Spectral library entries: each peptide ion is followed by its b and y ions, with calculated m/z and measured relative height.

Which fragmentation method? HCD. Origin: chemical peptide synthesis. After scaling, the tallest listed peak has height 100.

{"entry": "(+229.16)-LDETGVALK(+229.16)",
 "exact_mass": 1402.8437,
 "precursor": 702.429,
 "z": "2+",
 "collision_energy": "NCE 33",
 "mz_array": [343.2543, 376.2757, 458.2812, 489.3598, 560.3969, 587.3238, 659.4653, 688.3715, 716.4868, 745.3929, 817.5345, 844.4614, 915.4985, 946.5771, 1028.5825, 1061.6040],
 "intensity_array": [44, 82, 100, 38, 53, 40, 11, 24, 36, 26, 34, 38, 34, 40, 21, 28],
 "ion": ["b1", "y1", "b2", "y2", "y3", "b3", "y4", "b4", "y5", "b5", "y6", "b6", "b7", "y7", "b8", "y8"]}

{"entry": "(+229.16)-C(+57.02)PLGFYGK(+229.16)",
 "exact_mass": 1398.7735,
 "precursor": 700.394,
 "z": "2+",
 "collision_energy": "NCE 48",
 "mz_array": [376.2757, 390.2009, 433.2972, 487.2536, 596.3605, 600.3377, 657.3591, 743.4290, 800.4504, 804.4276, 913.5345, 1010.5872],
 "intensity_array": [25, 100, 42, 9, 21, 11, 14, 5, 12, 3, 3, 4],
 "ion": ["y1", "b1", "y2", "b2", "y3", "b3", "b4", "y4", "y5", "b5", "y6", "y7"]}

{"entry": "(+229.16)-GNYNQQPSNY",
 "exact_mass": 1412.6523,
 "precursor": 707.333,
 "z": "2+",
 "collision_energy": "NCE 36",
 "mz_array": [182.0812, 287.1917, 296.1241, 383.1561, 401.2346, 480.2089, 564.2979, 678.3409, 806.3994, 934.4580],
 "intensity_array": [9, 10, 22, 11, 52, 33, 49, 89, 100, 100],
 "ion": ["y1", "b1", "y2", "y3", "b2", "y4", "b3", "b4", "b5", "b6"]}

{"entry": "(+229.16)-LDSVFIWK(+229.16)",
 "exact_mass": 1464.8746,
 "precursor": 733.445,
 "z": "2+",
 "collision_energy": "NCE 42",
 "mz_array": [343.2543, 376.2757, 458.2812, 545.3132, 562.3550, 644.3817, 675.4391, 791.4501, 822.5075, 904.5341, 921.5759, 1008.6080, 1090.6134, 1123.6349],
 "intensity_array": [36, 77, 100, 73, 83, 65, 28, 77, 22, 28, 4, 10, 3, 6],
 "ion": ["b1", "y1", "b2", "b3", "y2", "b4", "y3", "b5", "y4", "b6", "y5", "y6", "b7", "y7"]}

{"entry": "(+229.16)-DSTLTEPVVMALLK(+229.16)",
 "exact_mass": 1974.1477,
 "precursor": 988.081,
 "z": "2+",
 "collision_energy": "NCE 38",
 "mz_array": [345.1971, 376.2757, 432.2292, 489.3598, 533.2769, 602.4438, 646.3609, 673.4810, 747.4086, 804.5215, 876.4512, 903.5899, 973.5040, 1002.6583, 1072.5724, 1099.7111, 1171.6407, 1228.7537, 1302.6813, 1329.8013, 1373.7184, 1442.8854, 1486.8025, 1543.9331, 1599.8865, 1630.9651],
 "intensity_array": [51, 100, 30, 60, 68, 36, 56, 31, 47, 29, 88, 18, 12, 3, 23, 46, 16, 8, 8, 10, 9, 3, 5, 1, 2, 2],
 "ion": ["b1", "y1", "b2", "y2", "b3", "y3", "b4", "y4", "b5", "y5", "b6", "y6", "b7", "y7", "b8", "y8", "b9", "y9", "b10", "y10", "b11", "y11", "b12", "y12", "b13", "y13"]}

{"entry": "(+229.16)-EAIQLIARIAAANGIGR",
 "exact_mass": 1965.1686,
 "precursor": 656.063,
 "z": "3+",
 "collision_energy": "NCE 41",
 "mz_array": [175.1190, 232.1404, 359.2128, 402.2459, 430.2499, 516.2889, 543.3340, 562.8531, 587.3260, 619.3951, 648.3989, 654.9137, 658.3631, 671.3926, 690.4323, 712.4282, 725.9508, 729.4002, 768.9703, 782.9722, 784.4766, 804.4888, 811.4830, 842.4843, 868.0250, 896.5358, 897.5607, 968.5978],
 "intensity_array": [59, 17, 32, 21, 49, 12, 61, 22, 22, 6, 5, 16, 34, 100, 26, 12, 35, 59, 14, 34, 70, 35, 64, 54, 8, 16, 28, 6],
 "ion": ["y1", "y2", "b1", "y4", "b2", "y5", "b3", "b8²⁺", "y6", "b9²⁺", "y13²⁺", "b10²⁺", "y7", "b4", "b11²⁺", "y14²⁺", "b12²⁺", "y8", "y15²⁺", "b13²⁺", "b5", "y16²⁺", "b14²⁺", "y9", "b15²⁺", "b16²⁺", "b6", "b7"]}

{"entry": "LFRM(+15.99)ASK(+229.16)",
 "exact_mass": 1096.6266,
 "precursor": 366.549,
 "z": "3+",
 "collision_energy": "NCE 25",
 "mz_array": [232.1575, 261.1598, 282.6518, 318.1703, 361.6863, 376.2757, 417.2609, 419.2443, 463.3078, 492.7785, 534.3448, 564.2963, 635.3334],
 "intensity_array": [1, 2, 2, 1, 1, 23, 2, 33, 20, 100, 4, 1, 1],
 "ion": ["y2²⁺", "b2", "b4²⁺", "b5²⁺", "b6²⁺", "y1", "b3", "y5²⁺", "y2", "y6²⁺", "y3", "b4", "b5"]}

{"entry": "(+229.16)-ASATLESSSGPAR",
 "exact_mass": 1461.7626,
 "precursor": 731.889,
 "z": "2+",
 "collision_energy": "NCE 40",
 "mz_array": [175.1190, 246.1561, 301.2073, 331.1668, 343.2088, 388.2393, 400.2303, 452.2302, 459.2765, 487.2623, 560.3242, 574.2944, 661.3264, 673.4082, 790.3690, 802.4508, 889.4828, 903.4531, 976.5148, 1004.5007, 1063.5469, 1075.5378, 1120.5684, 1162.5698],
 "intensity_array": [100, 2, 61, 2, 18, 52, 28, 4, 44, 19, 78, 15, 62, 53, 18, 60, 28, 23, 14, 22, 9, 20, 20, 40],
 "ion": ["y1", "y2", "b1", "y7²⁺", "y3", "b2", "y4", "y9²⁺", "b3", "y5", "b4", "y6", "y7", "b5", "y8", "b6", "b7", "y9", "b8", "y10", "b9", "y11", "b10", "y12"]}

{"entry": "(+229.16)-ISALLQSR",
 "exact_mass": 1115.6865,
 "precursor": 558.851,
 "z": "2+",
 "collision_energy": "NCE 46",
 "mz_array": [175.1190, 262.1510, 343.2543, 390.2096, 430.2863, 501.3234, 503.2936, 614.4075, 616.3777, 687.4148, 727.4915, 774.4468, 855.5501],
 "intensity_array": [53, 13, 22, 7, 46, 100, 8, 75, 5, 8, 15, 26, 2],
 "ion": ["y1", "y2", "b1", "y3", "b2", "b3", "y4", "b4", "y5", "y6", "b5", "y7", "b6"]}

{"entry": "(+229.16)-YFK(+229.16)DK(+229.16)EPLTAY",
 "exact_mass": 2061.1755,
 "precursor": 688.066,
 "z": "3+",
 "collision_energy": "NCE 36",
 "mz_array": [182.0812, 253.1183, 354.1660, 393.2336, 449.2836, 506.7970, 540.3019, 564.3028, 685.4260, 749.9473, 761.9477, 798.4736, 835.4819, 855.0157, 897.5599, 905.5396, 1012.5868, 1050.6033, 1165.6302],
 "intensity_array": [35, 12, 4, 100, 5, 84, 9, 10, 11, 49, 18, 18, 16, 28, 6, 12, 23, 19, 6],
 "ion": ["y1", "y2", "y3", "b1", "b3²⁺", "b4²⁺", "b2", "y5", "b5²⁺", "b6²⁺", "y9²⁺", "b7²⁺", "y10²⁺", "b8²⁺", "b3", "b9²⁺", "b4", "y7", "y8"]}

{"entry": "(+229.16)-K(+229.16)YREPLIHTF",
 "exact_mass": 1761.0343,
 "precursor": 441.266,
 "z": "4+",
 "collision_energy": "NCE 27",
 "mz_array": [166.0863, 267.1339, 302.8690, 345.8832, 378.2342, 415.9288, 453.6235, 499.3098, 518.3212, 532.9924, 623.3896, 679.9316, 727.4138],
 "intensity_array": [24, 23, 3, 12, 3, 12, 38, 40, 12, 9, 38, 100, 2],
 "ion": ["y1", "y2", "b3³⁺", "b4³⁺", "b5³⁺", "b6³⁺", "b7³⁺", "b8³⁺", "b4²⁺", "b9³⁺", "b6²⁺", "b7²⁺", "y6"]}

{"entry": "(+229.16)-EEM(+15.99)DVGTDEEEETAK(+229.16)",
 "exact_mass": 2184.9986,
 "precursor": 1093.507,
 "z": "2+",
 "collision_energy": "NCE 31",
 "mz_array": [359.2128, 376.2757, 447.3128, 488.2554, 548.3605, 635.2908, 677.4031, 750.3177, 806.4457, 849.3862, 906.4076, 935.4883, 1007.4553, 1064.5309, 1122.4822, 1179.5579, 1251.5248, 1280.6055, 1337.6270, 1380.5674, 1436.6954, 1509.6100, 1638.6526],
 "intensity_array": [50, 86, 48, 58, 66, 17, 39, 100, 32, 45, 8, 19, 7, 75, 38, 18, 4, 7, 34, 5, 31, 4, 4],
 "ion": ["b1", "y1", "y2", "b2", "y3", "b3", "y4", "b4", "y5", "b5", "b6", "y6", "b7", "y7", "b8", "y8", "b9", "y9", "y10", "b10", "y11", "b11", "b12"]}

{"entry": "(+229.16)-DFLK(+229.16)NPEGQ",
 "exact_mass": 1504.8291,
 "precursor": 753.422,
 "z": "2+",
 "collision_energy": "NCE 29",
 "mz_array": [147.0764, 204.0979, 333.1405, 345.1971, 430.1932, 481.8074, 492.2656, 538.8289, 544.2361, 581.3269, 587.3552, 605.3496, 651.8765, 680.3873, 901.4941, 962.6075, 1014.5781, 1076.6505, 1161.6465],
 "intensity_array": [6, 6, 2, 58, 31, 30, 21, 80, 8, 1, 12, 18, 100, 44, 11, 8, 5, 12, 10],
 "ion": ["y1", "y2", "y3", "b1", "y4", "b4²⁺", "b2", "b5²⁺", "y5", "y8²⁺", "b6²⁺", "b3", "b7²⁺", "b8²⁺", "y6", "b4", "y7", "b5", "y8"]}

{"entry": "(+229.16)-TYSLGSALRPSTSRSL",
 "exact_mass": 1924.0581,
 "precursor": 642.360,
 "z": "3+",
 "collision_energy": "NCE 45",
 "mz_array": [132.1019, 219.1339, 282.1610, 331.2179, 374.2034, 375.2350, 452.2540, 462.2671, 494.2812, 563.3148, 581.3132, 589.8402, 650.3468, 672.8834, 694.3973, 716.3994, 732.4064, 747.3995, 751.4188, 775.9224, 797.9310, 838.4508, 909.4879, 1022.5720],
 "intensity_array": [21, 16, 4, 49, 2, 5, 4, 9, 48, 37, 100, 9, 21, 3, 24, 5, 3, 75, 46, 6, 4, 41, 19, 5],
 "ion": ["y1", "y2", "y5²⁺", "b1", "y7²⁺", "y3", "y8²⁺", "y4", "b2", "y5", "b3", "b9²⁺", "y6", "y13²⁺", "b4", "y14²⁺", "b12²⁺", "y7", "b5", "b13²⁺", "y15²⁺", "b6", "b7", "b8"]}